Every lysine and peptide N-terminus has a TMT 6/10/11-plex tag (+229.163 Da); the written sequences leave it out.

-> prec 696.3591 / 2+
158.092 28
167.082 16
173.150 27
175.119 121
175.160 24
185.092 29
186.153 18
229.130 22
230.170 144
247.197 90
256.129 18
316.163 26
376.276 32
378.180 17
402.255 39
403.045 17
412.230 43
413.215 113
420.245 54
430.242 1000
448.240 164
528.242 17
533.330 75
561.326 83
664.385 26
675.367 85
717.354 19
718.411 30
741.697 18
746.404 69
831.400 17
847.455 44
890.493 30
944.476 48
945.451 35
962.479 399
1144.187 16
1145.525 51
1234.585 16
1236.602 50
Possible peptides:
1. W[Dioxidation]INATDPSAR [highly likely]
Theoretical neutral mass: 1390.7044 Da; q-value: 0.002; Protein's organism: Canis lupus; Observed mass: 1390.704 Da; Order taken from the database: P7-A9
Fragment ions:
175.12 → y1
430.24 → y4
717.35 → y7
831.40 → y8
944.48 → y9
448.24 → b1
561.33 → b2
675.37 → b3
746.40 → b4
847.46 → b5
962.48 → b6
158.09 → y1-NH3
229.13 → y2-NH3
316.16 → y3-NH3
412.23 → y4-H2O
413.22 → y4-NH3
528.24 → y5-NH3
945.45 → b6-NH3
420.25 → a1
533.33 → a2
718.41 → a4
167.08 → internal PS-H2O
185.09 → internal PS
256.13 → internal PSA
230.17 → intact tag

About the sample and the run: Sample: Canis lupus familiaris. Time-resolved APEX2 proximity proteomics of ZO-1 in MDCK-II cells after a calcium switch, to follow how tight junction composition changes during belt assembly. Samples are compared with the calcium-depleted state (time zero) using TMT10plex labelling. Conditions of this sample: strain: MDCK-II. Enzymatic digestion was performed using trypsin. Source instrument: Orbitrap Fusion Lumos.